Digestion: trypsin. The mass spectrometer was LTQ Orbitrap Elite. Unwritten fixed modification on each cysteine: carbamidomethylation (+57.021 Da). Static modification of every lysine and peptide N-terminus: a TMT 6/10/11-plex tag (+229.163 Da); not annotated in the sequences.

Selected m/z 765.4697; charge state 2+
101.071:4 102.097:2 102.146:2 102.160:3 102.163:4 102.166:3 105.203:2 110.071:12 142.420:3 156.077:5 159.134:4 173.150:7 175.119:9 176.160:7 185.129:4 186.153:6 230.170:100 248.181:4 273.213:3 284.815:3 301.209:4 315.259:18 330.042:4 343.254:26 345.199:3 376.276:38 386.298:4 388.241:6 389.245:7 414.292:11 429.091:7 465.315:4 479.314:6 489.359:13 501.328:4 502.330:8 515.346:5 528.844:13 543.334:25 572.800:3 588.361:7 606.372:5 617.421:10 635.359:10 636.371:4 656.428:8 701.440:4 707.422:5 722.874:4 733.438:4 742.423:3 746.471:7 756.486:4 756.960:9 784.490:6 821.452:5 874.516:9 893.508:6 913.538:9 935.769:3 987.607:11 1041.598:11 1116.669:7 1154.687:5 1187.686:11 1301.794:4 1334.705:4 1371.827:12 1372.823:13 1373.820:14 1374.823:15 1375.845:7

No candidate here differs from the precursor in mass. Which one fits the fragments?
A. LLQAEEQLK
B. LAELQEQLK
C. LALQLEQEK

B = LAELQEQLK. Count the b and y ions that match: 8 for A, 13 for B and 4 for C.

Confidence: 0.99
Peak labels: 101.071 immonium Q, 230.170 cleaved tag, 315.259 a1, 343.254 b1, 376.276 y1, 386.298 a2, 414.292 b2, 489.359 y2, 515.346 a3, 543.334 b3, 617.421 y3, 656.428 b4, 746.471 y4, 756.486 a5, 756.960 parent-NH3++, 784.490 b5, 874.516 y5, 987.607 y6, 1041.598 b7, 1187.686 y8